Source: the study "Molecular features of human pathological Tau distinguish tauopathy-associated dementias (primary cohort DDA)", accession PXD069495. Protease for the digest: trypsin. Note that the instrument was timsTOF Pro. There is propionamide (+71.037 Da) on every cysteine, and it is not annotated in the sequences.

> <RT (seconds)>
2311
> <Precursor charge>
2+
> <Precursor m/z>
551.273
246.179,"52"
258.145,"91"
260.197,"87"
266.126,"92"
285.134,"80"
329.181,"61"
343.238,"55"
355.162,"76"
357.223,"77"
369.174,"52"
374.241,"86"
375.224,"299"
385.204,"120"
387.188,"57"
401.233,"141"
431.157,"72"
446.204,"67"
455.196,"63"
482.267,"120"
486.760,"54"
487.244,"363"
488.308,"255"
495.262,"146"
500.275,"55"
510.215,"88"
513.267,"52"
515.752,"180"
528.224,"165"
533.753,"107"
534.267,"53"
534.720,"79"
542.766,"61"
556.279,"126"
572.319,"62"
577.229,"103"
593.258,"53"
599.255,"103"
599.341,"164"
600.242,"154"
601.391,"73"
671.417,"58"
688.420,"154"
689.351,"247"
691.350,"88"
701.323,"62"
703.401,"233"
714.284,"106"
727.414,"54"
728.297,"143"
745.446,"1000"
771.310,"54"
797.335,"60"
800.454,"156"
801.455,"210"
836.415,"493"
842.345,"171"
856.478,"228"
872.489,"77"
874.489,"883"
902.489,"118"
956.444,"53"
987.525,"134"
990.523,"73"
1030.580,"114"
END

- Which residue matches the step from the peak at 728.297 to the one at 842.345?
  Gap 114.048: asparagine (N), residue mass 114.043.

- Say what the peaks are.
  m/z 836.415: y7
m/z 487.244: y8 2+
m/z 689.351: y6
m/z 515.752: y9 2+
m/z 842.345: b8
m/z 528.224: b5
m/z 728.297: b7
m/z 599.255: b6
m/z 266.126: b3
m/z 510.215: b5-H2O
m/z 260.197: y2
m/z 374.241: y3
m/z 542.766: prec-NH3 2+
m/z 956.444: y8-NH3

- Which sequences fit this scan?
  1. AGHFDAENIK: 0.99

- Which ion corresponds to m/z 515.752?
  The signal at m/z 515.752 is annotated y9 2+: the last 9 residues (GHFDAENIK), charge 2+.

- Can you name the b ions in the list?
  b3, b5, b6, b7 and b8.

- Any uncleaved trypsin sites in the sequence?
  Zero.